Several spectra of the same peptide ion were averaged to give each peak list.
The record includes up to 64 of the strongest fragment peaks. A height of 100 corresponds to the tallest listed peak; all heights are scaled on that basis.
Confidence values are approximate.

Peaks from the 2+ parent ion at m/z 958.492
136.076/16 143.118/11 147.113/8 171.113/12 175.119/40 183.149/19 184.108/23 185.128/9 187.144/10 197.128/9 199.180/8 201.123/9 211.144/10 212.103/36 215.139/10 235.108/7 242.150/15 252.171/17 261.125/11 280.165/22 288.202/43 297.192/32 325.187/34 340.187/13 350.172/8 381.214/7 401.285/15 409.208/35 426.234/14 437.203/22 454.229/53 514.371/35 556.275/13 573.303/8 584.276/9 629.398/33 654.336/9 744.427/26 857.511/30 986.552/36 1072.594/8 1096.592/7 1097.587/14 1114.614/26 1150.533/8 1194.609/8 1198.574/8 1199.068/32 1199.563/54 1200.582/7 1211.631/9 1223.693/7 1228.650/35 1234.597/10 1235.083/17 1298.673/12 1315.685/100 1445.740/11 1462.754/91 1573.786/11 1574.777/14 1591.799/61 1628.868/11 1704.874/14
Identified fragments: 1315.685 is y11, 1462.754 is y12, 1591.799 is y13, 454.229 is b4, 288.202 is y2, 175.119 is y1, 212.103 is b2, 986.552 is y8, 514.371 is y4, 1228.650 is y10, 325.187 is b3, 629.398 is y5, 297.192 is a3, 857.511 is y7, 1114.614 is y9, 744.427 is y6, 184.108 is a2, 183.149 is PI-CO internal, 401.285 is y3, 1574.777 is y13-NH3, 1097.587 is y9-NH3, 426.234 is a4, 1704.874 is y14, 340.187 is PIE internal, 1573.786 is y13-H2O, 1445.740 is y12-NH3, 211.144 is PI internal, 1211.631 is y10-NH3, 235.108 is FS internal, 1096.592 is y9-H2O
Assignment: (+57.02)-GPIEFSNQELDDLIIR, probability 99%
Formula: C84H134N22O29
Matched intensity: 66%
Organism: Escherichia coli
Residues the ladder does not order: G1-P2

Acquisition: The origin of the sample is Escherichia coli. The method of fragmentation was HCD.